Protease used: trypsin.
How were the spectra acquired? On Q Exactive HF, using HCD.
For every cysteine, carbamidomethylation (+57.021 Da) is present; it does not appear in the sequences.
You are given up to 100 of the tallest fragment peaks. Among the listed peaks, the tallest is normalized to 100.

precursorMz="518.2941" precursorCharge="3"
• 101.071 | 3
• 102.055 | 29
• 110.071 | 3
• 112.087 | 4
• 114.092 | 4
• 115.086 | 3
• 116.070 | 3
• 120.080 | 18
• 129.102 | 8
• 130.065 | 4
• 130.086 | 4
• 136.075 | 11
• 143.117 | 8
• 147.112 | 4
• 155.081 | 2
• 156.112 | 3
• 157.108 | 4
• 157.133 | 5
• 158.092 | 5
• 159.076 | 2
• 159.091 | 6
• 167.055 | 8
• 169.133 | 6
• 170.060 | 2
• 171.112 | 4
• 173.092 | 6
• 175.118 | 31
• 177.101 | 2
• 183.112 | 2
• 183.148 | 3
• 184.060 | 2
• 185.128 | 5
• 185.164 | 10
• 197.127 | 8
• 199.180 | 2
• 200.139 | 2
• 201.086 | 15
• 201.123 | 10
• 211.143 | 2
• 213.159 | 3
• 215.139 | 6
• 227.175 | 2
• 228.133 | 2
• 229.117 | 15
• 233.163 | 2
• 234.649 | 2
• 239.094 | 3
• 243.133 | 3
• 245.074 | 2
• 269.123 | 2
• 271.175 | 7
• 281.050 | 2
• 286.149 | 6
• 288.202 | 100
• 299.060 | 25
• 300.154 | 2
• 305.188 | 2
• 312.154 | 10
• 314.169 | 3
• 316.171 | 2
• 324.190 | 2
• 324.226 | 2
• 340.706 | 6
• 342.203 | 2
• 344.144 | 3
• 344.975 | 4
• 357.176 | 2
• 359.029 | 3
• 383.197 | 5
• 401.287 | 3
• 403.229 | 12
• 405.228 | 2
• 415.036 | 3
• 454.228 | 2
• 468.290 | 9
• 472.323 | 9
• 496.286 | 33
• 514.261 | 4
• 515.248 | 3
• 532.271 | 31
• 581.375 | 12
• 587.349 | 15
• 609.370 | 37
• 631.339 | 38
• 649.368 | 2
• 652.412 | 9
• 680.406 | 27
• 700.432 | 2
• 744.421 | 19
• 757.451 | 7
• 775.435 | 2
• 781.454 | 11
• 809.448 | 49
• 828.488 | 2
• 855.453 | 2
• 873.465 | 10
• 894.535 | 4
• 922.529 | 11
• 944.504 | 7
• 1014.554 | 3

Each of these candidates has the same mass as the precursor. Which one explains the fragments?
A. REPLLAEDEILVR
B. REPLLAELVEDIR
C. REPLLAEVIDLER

B, that is, REPLLAELVEDIR. In terms of matched b and y ions, the counts are 13 for A, 18 for B and 14 for C.

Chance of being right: 99%
Peak assignments: 175.118 (y1), 288.202 (y2), 403.229 (y3), 532.271 (y4), 631.339 (y5), 316.171 (y5^2), 744.421 (y6), 873.465 (y7), 944.504 (y8), 286.149 (b2), 496.286 (b4), 609.370 (b5), 305.188 (b5^2), 680.406 (b6), 340.706 (b6^2), 809.448 (b7), 405.228 (b7^2), 922.529 (b8), 157.108 (y1-H2O), 158.092 (y1-NH3), 271.175 (y2-NH3), 514.261 (y4-H2O), 515.248 (y4-NH3), 855.453 (y7-H2O), 269.123 (b2-NH3), 468.290 (a4), 581.375 (a5), 652.412 (a6), 781.454 (a7), 894.535 (a8), 157.133 (int(LA-CO)), 173.092 (int(AE-CO)), 183.148 (int(PL-CO)), 185.128 (int(LA)), 185.164 (int(LV-CO)), 199.180 (int(LL-CO)), 201.086 (int(AE)), 201.123 (int(VE-CO)), 211.143 (int(PL)), 213.159 (int(LV)), 215.139 (int(EL-CO)), 227.175 (int(LL)), 229.117 (int(VE)), 243.133 (int(EL)), 245.074 (int(ED)), 314.169 (int(LAE)), 324.190 (int(ELV-H2O)), 324.226 (int(PLL)), 342.203 (int(ELV)), 344.144 (int(VED)), 102.055 (imm E), 112.087 (imm R-NH3)